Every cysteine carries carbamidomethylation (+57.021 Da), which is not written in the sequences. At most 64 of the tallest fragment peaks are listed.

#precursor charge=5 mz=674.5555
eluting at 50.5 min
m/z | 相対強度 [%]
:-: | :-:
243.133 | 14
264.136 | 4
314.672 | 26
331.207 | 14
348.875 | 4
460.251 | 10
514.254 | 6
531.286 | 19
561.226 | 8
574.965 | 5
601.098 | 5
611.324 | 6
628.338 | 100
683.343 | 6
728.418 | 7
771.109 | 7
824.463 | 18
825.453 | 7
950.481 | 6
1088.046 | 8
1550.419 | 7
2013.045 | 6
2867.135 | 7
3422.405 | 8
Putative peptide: LEQYTNAIEGTKASKPMKPAASDLPVPAEGVR (uncertain, 60%)
Assignments:
243.133: b2
314.672: y6++
331.207: y3
460.251: y4
531.286: y5
628.338: y6
824.463: y8

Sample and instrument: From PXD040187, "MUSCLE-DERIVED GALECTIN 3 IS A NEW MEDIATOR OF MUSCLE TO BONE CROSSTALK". Derived from Mus musculus. Cleaved with trypsin. The instrument was Q Exactive.